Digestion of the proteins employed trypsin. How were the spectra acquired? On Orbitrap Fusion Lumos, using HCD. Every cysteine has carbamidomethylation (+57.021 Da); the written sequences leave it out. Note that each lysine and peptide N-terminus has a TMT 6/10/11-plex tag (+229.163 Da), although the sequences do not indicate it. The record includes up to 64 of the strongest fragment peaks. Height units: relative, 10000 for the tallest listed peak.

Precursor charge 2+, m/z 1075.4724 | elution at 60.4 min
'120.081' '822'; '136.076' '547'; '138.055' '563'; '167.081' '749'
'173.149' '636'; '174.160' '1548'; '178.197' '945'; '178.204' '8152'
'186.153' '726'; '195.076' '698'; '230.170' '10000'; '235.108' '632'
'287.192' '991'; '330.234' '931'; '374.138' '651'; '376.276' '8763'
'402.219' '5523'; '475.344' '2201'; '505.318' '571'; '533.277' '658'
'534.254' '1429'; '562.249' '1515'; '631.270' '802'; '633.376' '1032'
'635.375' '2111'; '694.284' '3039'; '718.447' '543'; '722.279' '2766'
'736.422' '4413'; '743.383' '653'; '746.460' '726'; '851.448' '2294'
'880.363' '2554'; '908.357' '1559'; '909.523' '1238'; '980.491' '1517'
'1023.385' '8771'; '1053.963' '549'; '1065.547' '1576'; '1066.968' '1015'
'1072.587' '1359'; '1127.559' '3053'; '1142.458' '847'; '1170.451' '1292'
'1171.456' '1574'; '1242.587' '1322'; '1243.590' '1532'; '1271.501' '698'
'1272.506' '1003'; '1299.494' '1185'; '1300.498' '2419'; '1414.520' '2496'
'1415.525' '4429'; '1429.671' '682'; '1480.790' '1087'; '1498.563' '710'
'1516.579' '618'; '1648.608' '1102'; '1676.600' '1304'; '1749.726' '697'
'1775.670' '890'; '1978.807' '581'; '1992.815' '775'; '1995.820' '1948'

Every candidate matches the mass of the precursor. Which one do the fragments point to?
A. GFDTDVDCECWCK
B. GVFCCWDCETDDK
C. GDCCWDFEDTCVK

Pick C, GDCCWDFEDTCVK.

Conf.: 0.99
Interpreted peaks:
230.170  cleaved tag
1023.385  b(6)
376.276  y(1)
402.219  b(2)
736.422  y(4)
1127.559  y(7)
694.284  a(4)
722.279  b(4)
880.363  a(5)
1414.520  b(9)
851.448  y(5)
475.344  y(2)
635.375  y(3)
1171.456  b(7) iso1
908.357  b(5)
1243.590  y(8) iso1
980.491  y(6)
562.249  b(3)
534.254  a(3)
1242.587  y(8)
1170.451  b(7)
1299.494  b(8)
1066.968  parent-NH3²⁺
1272.506  a(8) iso1
287.192  b(1)
1142.458  a(7)
120.081  imm(F)
1271.501  a(8)